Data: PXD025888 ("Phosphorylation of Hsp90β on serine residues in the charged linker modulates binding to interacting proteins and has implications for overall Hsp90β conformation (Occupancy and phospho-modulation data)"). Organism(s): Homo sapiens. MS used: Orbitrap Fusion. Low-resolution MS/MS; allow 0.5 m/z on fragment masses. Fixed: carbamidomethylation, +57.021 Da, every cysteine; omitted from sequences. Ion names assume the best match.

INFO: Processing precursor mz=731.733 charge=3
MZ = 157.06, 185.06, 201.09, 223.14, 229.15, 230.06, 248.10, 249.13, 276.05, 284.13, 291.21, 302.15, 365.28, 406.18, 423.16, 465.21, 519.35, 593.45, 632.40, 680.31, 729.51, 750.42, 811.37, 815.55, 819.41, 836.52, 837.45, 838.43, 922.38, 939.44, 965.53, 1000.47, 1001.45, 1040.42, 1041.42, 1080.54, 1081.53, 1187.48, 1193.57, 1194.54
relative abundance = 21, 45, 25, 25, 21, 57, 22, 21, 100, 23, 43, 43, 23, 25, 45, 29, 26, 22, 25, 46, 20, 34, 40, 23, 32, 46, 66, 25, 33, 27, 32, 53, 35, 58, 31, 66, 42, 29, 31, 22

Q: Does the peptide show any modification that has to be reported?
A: The answer is yes: a heavy SILAC label on K1, a heavy SILAC label on K19 and a heavy SILAC label on K20.

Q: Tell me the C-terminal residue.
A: Lysine (K)

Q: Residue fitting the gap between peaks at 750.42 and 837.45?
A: The residue matching the gap of 87.03 is serine (S), residue mass 87.03.

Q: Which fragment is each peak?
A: 837.45 -> b9 | 1080.54 -> y9 | 1000.47 -> b10 | 836.52 -> y7 | 291.21 -> y2 | 1081.53 -> y9 isotope | 1001.45 -> b10 isotope | 750.42 -> b8 | 965.53 -> y8 | 819.41 -> b9-H2O | 1193.57 -> y10 | 519.35 -> y4 | 406.18 -> y3 | 838.43 -> b9 isotope | 632.40 -> y5 | 815.55 -> y14++ | 1194.54 -> y10 isotope

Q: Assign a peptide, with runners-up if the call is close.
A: K[+8.0142]LGGSLADSYLDEGFLLDK[+8.0142]K[+8.0142], probability 0.99

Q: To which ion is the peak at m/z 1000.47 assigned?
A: m/z 1000.47, ion b10, the first 10 residues (KLGGSLADSY), charge 1+.